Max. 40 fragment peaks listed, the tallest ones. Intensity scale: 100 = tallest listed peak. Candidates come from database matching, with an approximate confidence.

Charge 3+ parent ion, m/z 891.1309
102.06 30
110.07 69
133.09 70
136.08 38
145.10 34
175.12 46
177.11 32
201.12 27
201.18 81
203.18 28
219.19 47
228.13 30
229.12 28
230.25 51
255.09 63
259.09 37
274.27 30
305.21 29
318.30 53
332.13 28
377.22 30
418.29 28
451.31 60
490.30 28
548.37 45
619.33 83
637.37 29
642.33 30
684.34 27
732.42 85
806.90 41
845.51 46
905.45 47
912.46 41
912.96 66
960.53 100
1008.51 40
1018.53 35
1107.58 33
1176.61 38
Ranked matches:
* (itraq8)-GAGELLDFSLADAVNQEFLTTR - 90%
Modifications: an iTRAQ 8-plex tag on the N-terminus
Calculated monoisotopic mass: 2670.3808 Da
Bonds covered: 10 of 21
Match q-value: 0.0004
From protein: Desmin (DES, P17661)
Taxon: Homo sapiens
Observed mass: 2670.371 Da
Specificity: one end was not made by the enzyme
Order not fixed by the main ion series: G1-G3, S9-V14, N15-E17, F18-L19
Marked peaks:
102.06 30 immonium E
110.07 69 ?
133.09 70 ?
136.08 38 ?
145.10 34 ?
175.12 46 y1+
177.11 32 ?
201.12 27 ?
201.18 81 ?
203.18 28 ?
219.19 47 ?
228.13 30 ?
229.12 28 ?
230.25 51 ?
255.09 63 ?
259.09 37 ?
274.27 30 ?
305.21 29 intact tag
318.30 53 ?
332.13 28 ?
377.22 30 y3+
418.29 28 ?
451.31 60 ?
490.30 28 b3+
548.37 45 ?
619.33 83 b4+
637.37 29 y5+
642.33 30 ?
684.34 27 ?
732.42 85 b5+
806.90 41 ?
845.51 46 b6+
905.45 47 y16-NH3++
912.46 41 ?
912.96 66 ?
960.53 100 b7+
1008.51 40 y8+
1018.53 35 y18-NH3++
1107.58 33 b8+
1176.61 38 b9-H2O+

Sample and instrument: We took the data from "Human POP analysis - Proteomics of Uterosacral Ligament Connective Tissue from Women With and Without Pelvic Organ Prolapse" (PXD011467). Organism: Homo sapiens. The sample: material: uterosacral ligament connective tissue. The digest was prepared with trypsin. MS used: Q Exactive.